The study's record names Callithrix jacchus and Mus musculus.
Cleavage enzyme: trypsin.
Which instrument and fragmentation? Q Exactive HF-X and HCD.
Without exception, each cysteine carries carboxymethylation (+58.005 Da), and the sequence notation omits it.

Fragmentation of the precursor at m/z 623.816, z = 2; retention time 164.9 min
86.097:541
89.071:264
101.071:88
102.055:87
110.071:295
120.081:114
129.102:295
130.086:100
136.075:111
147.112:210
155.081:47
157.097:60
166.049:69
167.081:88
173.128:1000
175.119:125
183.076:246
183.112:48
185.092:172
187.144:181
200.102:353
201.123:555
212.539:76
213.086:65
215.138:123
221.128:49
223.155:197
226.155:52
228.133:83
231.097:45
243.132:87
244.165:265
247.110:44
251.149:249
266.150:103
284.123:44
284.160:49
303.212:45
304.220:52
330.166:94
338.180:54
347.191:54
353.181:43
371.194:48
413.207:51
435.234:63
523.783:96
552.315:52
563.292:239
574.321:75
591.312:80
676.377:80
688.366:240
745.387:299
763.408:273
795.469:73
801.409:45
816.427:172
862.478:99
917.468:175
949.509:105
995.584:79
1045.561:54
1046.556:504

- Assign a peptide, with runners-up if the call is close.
  SLETAGPPFAEK [probable]

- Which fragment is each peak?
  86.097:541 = imm. L/I
89.071:264 = ?
101.071:88 = ?
102.055:87 = imm. E
110.071:295 = ?
120.081:114 = imm. F
129.102:295 = y1-H2O+
130.086:100 = y1-NH3+
136.075:111 = ?
147.112:210 = y1+
155.081:47 = ?
157.097:60 = ?
166.049:69 = ?
167.081:88 = ?
173.128:1000 = a2+
175.119:125 = ?
183.076:246 = ?
183.112:48 = b2-H2O+
185.092:172 = ?
187.144:181 = ?
200.102:353 = ?
201.123:555 = b2+
212.539:76 = ?
213.086:65 = ?
215.138:123 = ?
221.128:49 = ?
223.155:197 = ?
226.155:52 = ?
228.133:83 = ?
231.097:45 = ?
243.132:87 = ?
244.165:265 = ?
247.110:44 = ?
251.149:249 = ?
266.150:103 = ?
284.123:44 = ?
284.160:49 = ?
303.212:45 = ?
304.220:52 = ?
330.166:94 = b3+
338.180:54 = ?
347.191:54 = y3+
353.181:43 = ?
371.194:48 = ?
413.207:51 = b4-H2O+
435.234:63 = ?
523.783:96 = ?
552.315:52 = ?
563.292:239 = ?
574.321:75 = ?
591.312:80 = y5+
676.377:80 = ?
688.366:240 = y6+
745.387:299 = y7+
763.408:273 = ?
795.469:73 = ?
801.409:45 = ?
816.427:172 = y8+
862.478:99 = ?
917.468:175 = y9+
949.509:105 = ?
995.584:79 = ?
1045.561:54 = ?
1046.556:504 = ?